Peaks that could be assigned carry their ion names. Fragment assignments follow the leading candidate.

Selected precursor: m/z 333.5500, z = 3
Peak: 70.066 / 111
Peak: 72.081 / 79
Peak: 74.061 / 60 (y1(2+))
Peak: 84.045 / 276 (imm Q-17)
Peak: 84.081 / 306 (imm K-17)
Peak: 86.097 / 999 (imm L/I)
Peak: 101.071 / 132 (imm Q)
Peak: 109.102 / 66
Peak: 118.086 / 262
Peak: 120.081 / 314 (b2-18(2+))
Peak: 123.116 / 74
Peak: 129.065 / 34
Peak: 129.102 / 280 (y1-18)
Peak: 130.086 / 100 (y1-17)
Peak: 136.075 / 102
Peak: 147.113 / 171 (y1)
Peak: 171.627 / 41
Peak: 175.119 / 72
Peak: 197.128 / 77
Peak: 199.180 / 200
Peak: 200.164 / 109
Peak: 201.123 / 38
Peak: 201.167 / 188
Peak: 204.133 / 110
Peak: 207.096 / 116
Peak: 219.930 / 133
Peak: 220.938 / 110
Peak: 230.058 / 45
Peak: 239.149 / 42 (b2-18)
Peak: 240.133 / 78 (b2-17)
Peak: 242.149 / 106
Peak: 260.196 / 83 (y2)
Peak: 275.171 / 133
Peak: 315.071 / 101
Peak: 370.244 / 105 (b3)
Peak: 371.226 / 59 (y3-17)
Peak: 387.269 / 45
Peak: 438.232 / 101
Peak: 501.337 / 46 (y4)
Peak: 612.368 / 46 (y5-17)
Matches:
#1 KQIQLQLK: very likely, 95%
Mods: none; Formula: C45H83N13O12; Monoisotopic mass: 997.6284 Da; Precursor error: -0.2 ppm; Share of listed intensity explained: 56%; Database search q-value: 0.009; Protein match: Intermembrane lipid transfer protein VPS13 (VPS13, Q07878); Protein positions: 871-878; Order taken from the database: K1-I3, L5-Q6

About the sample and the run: Species sampled: Saccharomyces cerevisiae. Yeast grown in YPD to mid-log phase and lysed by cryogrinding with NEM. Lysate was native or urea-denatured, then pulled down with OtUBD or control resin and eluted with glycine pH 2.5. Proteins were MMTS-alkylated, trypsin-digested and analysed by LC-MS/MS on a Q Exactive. Sample details: material: whole cell lysate, affinity pulldown eluate; medium: YPD; time: mid-exponential phase. Digestion enzyme: trypsin. Mass spectrometer used: Q Exactive.